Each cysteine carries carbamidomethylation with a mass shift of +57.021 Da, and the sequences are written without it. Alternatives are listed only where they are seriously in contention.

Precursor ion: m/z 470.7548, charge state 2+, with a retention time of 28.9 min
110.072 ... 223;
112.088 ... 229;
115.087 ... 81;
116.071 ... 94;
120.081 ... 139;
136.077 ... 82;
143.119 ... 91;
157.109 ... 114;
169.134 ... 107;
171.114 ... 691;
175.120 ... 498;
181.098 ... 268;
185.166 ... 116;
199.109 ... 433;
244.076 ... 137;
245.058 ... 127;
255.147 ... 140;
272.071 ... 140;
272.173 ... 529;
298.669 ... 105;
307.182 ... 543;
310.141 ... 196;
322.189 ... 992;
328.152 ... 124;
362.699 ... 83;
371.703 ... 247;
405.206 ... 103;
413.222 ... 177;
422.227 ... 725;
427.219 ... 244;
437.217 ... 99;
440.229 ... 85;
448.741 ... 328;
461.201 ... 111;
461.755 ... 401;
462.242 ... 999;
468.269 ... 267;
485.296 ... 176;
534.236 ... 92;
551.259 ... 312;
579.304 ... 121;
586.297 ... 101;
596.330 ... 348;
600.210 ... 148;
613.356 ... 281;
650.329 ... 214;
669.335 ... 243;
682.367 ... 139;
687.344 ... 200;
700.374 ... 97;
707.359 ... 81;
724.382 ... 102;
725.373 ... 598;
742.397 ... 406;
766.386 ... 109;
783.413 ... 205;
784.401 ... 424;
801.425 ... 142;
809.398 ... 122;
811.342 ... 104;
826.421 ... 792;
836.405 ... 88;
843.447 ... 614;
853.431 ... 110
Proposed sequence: PTEQGRPR, probability 0.99
Modified residues: none; Monoisotopic mass: 939.4886 Da; Precursor error: +6.8 ppm; Share of listed intensity explained: 61%; Protein's organism: Homo sapiens; Specificity: one end was not made by the enzyme
Ions assigned: y1+ at 175.120 | y2+ at 272.173 | y4+ at 485.296 | y5+ at 613.356 | y5++ at 307.182 | y6+ at 742.397 | y6++ at 371.703 | y7+ at 843.447 | y7++ at 422.227 | b2+ at 199.109 | b3+ at 328.152 | b6+ at 669.335 | b7+ at 766.386 | y1-H2O+ at 157.109 | y2-NH3+ at 255.147 | y4-NH3+ at 468.269 | y5-NH3+ at 596.330 | y5-NH3++ at 298.669 | y6-H2O+ at 724.382 | y6-NH3+ at 725.373 | y6-H2O++ at 362.699 | y7-NH3+ at 826.421 | y7-H2O++ at 413.222 | b2-H2O+ at 181.098 | b3-H2O+ at 310.141 | a2+ at 171.114 | prec-NH3++ at 462.242 | imm. R-NH3 at 112.088

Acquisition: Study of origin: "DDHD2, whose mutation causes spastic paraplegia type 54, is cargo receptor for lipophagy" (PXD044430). The sample is from Homo sapiens. The proteins underwent trypsin digestion. Instrument and fragmentation method: Orbitrap Fusion Lumos, HCD.